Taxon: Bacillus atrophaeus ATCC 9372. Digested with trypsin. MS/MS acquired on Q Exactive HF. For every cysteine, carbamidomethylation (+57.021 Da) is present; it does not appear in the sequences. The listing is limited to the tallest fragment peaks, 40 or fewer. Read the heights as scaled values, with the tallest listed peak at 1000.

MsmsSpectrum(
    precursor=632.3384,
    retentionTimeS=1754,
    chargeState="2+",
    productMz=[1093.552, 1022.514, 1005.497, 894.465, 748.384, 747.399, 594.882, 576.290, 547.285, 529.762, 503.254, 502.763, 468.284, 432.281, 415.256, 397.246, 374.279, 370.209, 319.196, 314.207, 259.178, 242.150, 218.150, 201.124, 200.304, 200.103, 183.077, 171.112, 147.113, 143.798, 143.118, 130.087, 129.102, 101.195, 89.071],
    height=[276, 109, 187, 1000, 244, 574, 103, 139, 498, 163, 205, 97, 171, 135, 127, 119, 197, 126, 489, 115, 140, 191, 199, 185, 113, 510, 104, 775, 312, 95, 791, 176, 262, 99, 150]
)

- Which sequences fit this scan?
  AVAQFGNSDKVK
Confidence: high
Also possible: none

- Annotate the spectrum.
  129.102 = y1-H2O+ | 130.087 = y1-NH3+ | 143.118 = a2+ | 147.113 = y1+ | 171.112 = b2+ | 200.103 = int(AQ) | 242.150 = b3+ | 370.209 = b4+ | 374.279 = y3+ | 502.763 = y9-H2O++ | 503.254 = y9-NH3++ | 547.285 = y10++ | 747.399 = y7+ | 894.465 = y8+ | 1005.497 = y9-NH3+ | 1022.514 = y9+ | 1093.552 = y10+

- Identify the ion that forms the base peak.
  mz=894.465; ion=y8+; description=the last 8 residues (FGNSDKVK), charge 1+